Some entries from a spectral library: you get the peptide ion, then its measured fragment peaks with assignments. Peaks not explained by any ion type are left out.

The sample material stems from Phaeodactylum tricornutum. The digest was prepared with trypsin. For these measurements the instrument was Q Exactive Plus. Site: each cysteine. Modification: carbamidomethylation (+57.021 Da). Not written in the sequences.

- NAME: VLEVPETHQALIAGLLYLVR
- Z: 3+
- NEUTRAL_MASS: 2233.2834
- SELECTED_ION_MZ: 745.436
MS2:
175.118   22 = y1
185.128   3 = internal-AL
185.164   100 = a2
199.107   3 = internal-PE-CO
199.179   8 = internal-LI-CO
201.123   19 = internal-EV-CO
213.159   83 = b2
215.138   3 = internal-LE-CO
227.102   8 = internal-PE
227.175   3 = internal-LI
229.117   8 = internal-EV
239.114   4 = internal-TH
243.133   20 = internal-LE
266.123   8 = internal-HQ
274.185   4 = y2
314.206   4 = a3
326.172   3 = internal-EVP
328.148   7 = internal-PET
342.201   56 = b3
367.171   3 = internal-THQ
438.210   3 = internal-THQA
441.269   7 = b4
465.208   10 = internal-PETH
550.332   23 = y4
593.261   16 = internal-PETHQ
663.415   16 = y5
664.303   16 = internal-PETHQA
733.941   10 = y13^2
776.498   4 = y6
833.521   40 = y7
888.997   7 = y16-NH3^2
897.518   33 = y16^2
904.559   58 = y8
947.044   3 = y17^2
1002.562   4 = y18-H2O^2
1011.574   2 = y18^2
1017.646   33 = y9
1104.570   3 = b10
1130.724   26 = y10
1201.771   39 = y11
1217.649   9 = b11
1329.818   25 = y12
1466.875   8 = y13
$$$$
Est. probability: 0.99

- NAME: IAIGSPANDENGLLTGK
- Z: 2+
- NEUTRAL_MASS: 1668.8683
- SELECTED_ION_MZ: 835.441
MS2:
129.102   42 = y1-H2O
130.085   11 = y1-NH3
141.102   12 = internal-PA-CO
143.117   12 = internal-IG-CO
145.060   3 = internal-GS
147.112   21 = y1
157.133   47 = a2
158.092   3 = internal-AN-CO
159.076   3 = internal-TG
169.096   16 = internal-PA
171.112   14 = internal-IG
185.091   10 = internal-SP
185.127   89 = b2
186.087   3 = internal-AN
186.122   7 = y2-H2O
187.107   4 = y2-NH3
197.128   10 = internal-LT-H2O
204.133   36 = y2
215.138   4 = internal-LT
240.133   25 = internal-IGS-H2O
242.148   15 = internal-AIG
258.143   27 = internal-IGS
283.138   12 = internal-PAN
298.211   7 = b3
305.180   40 = y3
329.180   45 = internal-AIGS
355.233   6 = b4
398.164   11 = internal-PAND
418.264   24 = y4
424.254   6 = b5-H2O
527.208   7 = internal-PANDE
531.347   3 = y5
588.368   18 = y6
606.298   7 = y12-NH3^2
614.808   66 = y12^2
641.247   6 = internal-PANDEN
649.321   4 = y13-H2O^2
649.817   6 = y13-NH3^2
658.324   13 = y13^2
677.828   8 = y14-H2O^2
702.413   15 = y7
734.375   3 = y15-H2O^2
743.371   3 = y15^2
831.454   20 = y8
946.474   13 = y9
1060.522   33 = y10
1131.558   21 = y11
1211.580   12 = y12-NH3
1228.612   100 = y12
1315.644   15 = y13
1354.650   7 = y14-H2O
1355.648   9 = y14-NH3
1372.666   33 = y14
$$$$
Est. probability: 0.99

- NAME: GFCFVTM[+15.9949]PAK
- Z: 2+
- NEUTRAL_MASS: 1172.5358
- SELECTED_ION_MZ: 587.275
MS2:
84.081   18 = Imm-K-NH3
120.080   76 = Imm-F
129.102   25 = y1-H2O
130.086   11 = y1-NH3
133.042   100 = Imm-C(cam)
147.112   24 = y1
177.101   74 = a2
200.139   3 = y2-H2O
201.123   4 = y2-NH3
205.096   19 = b2
218.148   6 = y2
282.142   3 = y5^2
297.190   5 = y3-H2O
315.201   75 = y3
330.179   1 = internal-FVT-H2O
337.130   3 = a3
348.190   2 = internal-FVT
365.126   21 = b3
398.236   11 = y4-CH4SO
407.170   7 = internal-CFV
417.176   3 = internal-TM[+15.9949]PA
444.223   4 = y4-H2O
462.235   10 = y4
476.222   3 = y8-H2O^2
499.285   16 = y5-CH4SO
563.283   33 = y5
598.353   24 = y6-CH4SO
644.337   3 = y6-H2O
662.350   28 = y6
745.420   34 = y7-CH4SO
809.416   19 = y7
905.453   13 = y8-CH4SO
969.441   7 = y8
$$$$
Est. probability: 0.99

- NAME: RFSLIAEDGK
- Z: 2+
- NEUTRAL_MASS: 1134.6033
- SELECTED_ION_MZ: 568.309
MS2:
84.045   9 = Imm-E-H2O
84.081   52 = Imm-K-NH3
86.097   35 = Imm-L/I
88.040   5 = Imm-D
101.107   4 = Imm-K
102.055   14 = Imm-E
112.087   4 = Imm-R-NH3
120.081   8 = Imm-F
129.102   65 = y1-H2O
130.086   27 = y1-NH3
147.112   36 = y1
173.092   3 = internal-AE-CO
173.128   3 = internal-SL-CO
183.112   2 = internal-SL-H2O
185.128   2 = internal-IA
186.123   21 = y2-H2O
187.107   8 = y2-NH3
201.086   6 = internal-AE
201.123   2 = internal-SL
204.134   100 = y2
227.065   2 = internal-ED-H2O
245.075   2 = internal-ED
287.150   2 = b2-NH3
301.150   6 = y3-H2O
302.134   2 = y3-NH3
304.176   2 = b2
316.113   4 = internal-AED
319.160   30 = y3
391.207   3 = b3
430.191   8 = y4-H2O
448.202   7 = y4
476.297   6 = a4
487.266   3 = b4-NH3
501.227   3 = y5-H2O
504.292   17 = b4
519.239   13 = y5
559.302   13 = precursor-H2O^2
559.797   10 = precursor-NH3^2
589.381   16 = a5
600.351   4 = b5-NH3
617.375   27 = b5
632.324   2 = y6
660.417   11 = a6
671.387   4 = b6-NH3
688.411   22 = b6
789.459   15 = a7
800.426   3 = b7-NH3
817.453   25 = b7
914.469   3 = b8-H2O
915.456   9 = b8-NH3
932.479   55 = b8
961.512   3 = a9
972.479   2 = b9-NH3
979.500   2 = y9
989.499   13 = b9
$$$$
Est. probability: 0.99